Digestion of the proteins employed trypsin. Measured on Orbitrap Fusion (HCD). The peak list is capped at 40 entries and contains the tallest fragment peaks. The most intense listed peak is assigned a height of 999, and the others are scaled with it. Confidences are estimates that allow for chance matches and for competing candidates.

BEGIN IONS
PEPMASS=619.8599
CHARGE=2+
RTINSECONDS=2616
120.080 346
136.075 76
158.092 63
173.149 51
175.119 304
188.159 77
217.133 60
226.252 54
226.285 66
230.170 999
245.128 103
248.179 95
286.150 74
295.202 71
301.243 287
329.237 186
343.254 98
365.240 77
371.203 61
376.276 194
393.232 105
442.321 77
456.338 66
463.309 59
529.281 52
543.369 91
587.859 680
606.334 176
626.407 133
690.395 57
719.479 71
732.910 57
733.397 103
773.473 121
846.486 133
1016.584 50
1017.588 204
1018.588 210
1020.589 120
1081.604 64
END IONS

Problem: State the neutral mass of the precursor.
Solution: The neutral mass is 1237.705 Da, from (m/z − 1.00728) × 2.

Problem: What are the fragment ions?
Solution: 175.12 = y1, 329.24 = b1, 442.32 = b2, 543.37 = b3, 158.09 = y1-NH3, 286.15 = y2-NH3, 733.40 = y6-CH4SO, 846.49 = y7-CH4SO, 626.41 = b4-CH4SO, 773.47 = b5-CH4SO, 301.24 = a1, 587.86 = precursor-CH4SO 2+, 120.08 = imm(F), 230.17 = intact tag

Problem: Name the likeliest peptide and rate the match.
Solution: {"[TMT6plex]-VITM[Oxidation]FVQR": "almost certain"}

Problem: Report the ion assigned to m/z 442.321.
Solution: Ion b2 is the peak at m/z 442.321: the first 2 residues (VI), charge 1+.

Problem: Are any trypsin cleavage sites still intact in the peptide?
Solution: None were missed.